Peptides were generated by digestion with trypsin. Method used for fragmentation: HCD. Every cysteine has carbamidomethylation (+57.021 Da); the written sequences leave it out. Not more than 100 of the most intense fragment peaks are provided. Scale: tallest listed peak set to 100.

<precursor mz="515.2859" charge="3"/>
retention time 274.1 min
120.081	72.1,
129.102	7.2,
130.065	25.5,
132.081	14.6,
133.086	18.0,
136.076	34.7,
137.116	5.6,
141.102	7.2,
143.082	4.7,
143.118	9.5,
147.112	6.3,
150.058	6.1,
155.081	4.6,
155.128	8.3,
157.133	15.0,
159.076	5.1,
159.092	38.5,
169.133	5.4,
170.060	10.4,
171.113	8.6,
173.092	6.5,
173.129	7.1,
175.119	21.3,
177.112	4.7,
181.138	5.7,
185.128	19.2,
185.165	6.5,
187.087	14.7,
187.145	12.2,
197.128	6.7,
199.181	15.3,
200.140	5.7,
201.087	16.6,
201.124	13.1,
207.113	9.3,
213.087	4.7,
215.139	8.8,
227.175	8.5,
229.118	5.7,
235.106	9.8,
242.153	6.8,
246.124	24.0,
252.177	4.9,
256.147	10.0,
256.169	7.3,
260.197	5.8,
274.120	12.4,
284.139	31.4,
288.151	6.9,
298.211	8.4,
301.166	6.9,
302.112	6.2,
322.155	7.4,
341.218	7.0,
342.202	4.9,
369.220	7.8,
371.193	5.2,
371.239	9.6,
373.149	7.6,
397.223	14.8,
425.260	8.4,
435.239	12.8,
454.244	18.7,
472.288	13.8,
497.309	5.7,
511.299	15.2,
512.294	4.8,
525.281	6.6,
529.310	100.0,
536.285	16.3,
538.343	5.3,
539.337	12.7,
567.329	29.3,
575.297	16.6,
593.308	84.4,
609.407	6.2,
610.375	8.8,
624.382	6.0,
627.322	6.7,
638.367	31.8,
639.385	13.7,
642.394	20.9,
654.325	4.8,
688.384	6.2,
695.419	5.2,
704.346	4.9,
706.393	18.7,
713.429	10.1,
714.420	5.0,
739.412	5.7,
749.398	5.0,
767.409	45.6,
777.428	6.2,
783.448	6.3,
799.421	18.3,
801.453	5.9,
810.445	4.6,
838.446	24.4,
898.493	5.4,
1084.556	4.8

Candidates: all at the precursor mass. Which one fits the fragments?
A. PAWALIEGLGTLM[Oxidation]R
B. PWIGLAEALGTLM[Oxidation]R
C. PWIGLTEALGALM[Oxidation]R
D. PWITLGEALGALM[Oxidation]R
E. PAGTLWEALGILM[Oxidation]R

B

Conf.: very strong
Interpreted peaks:
W immonium 159.092
y1 175.119
a2 256.147
b2 284.139
y5-18^2+ 288.151
y2 322.155
int. GLAE 371.193
y3-64 371.239
b3 397.223
y3 435.239
b4 454.244
y4-64 472.288
y5-64 529.310
y4 536.285
a5 539.337
b5 567.329
y5-18 575.297
y5 593.308
a6 610.375
b6 638.367
y6-64 642.394
y6-18 688.384
y6 706.393
y7-64 713.429
a7 739.412
b7-18 749.398
b7 767.409
y7 777.428
b8 838.446